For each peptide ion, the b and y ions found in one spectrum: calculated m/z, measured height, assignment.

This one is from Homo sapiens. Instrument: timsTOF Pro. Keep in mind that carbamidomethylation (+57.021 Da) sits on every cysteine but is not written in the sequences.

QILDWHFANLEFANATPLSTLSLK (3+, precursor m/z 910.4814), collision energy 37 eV
347.229 38 y3
460.313 398 y4
470.261 79 b4
470.737 390 b7^2
480.292 274 y9^2
506.256 368 b8^2
572.832 454 y11^2
648.393 357 y6
656.340 225 b5
681.885 270 y13^2
684.341 481 b11^2
757.875 327 b12^2
761.477 353 y7
793.394 372 b13^2
793.399 218 b6
850.415 500 b14^2
858.529 999 y8
885.934 943 b15^2
936.457 424 b16^2
940.468 218 b7
959.577 327 y9
1011.505 75 b8
1030.614 252 y10
1125.548 176 b9
1144.657 488 y11
1215.694 184 y12
1238.632 274 b10
1244.647 451 y22^2
1362.763 192 y13
1367.674 263 b11
1491.805 38 y14

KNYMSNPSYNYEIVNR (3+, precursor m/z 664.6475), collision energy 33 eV
406.208 763 b3
501.314 869 y4
537.249 999 b4
624.281 820 b5
630.357 487 y5
738.324 739 b6
793.420 503 y6
907.463 536 y7
922.409 544 b8
1070.526 593 y8
1157.559 366 y9

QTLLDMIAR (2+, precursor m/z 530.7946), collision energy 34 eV
246.156 614 y2
359.240 374 y3
490.281 419 y4
605.308 999 y5
718.392 486 y6
831.476 441 y7
886.470 508 b8
932.523 151 y8

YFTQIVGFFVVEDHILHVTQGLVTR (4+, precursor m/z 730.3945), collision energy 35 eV
311.139 999 b2
412.187 479 b3
540.245 397 b4
545.341 362 y5
653.329 327 b5
744.918 538 y13^2
774.447 216 y7
809.419 654 b7
809.439 532 y14^2
858.973 386 y15^2
873.515 397 y8
908.507 427 y16^2
1010.574 210 y9
1084.087 362 y19^2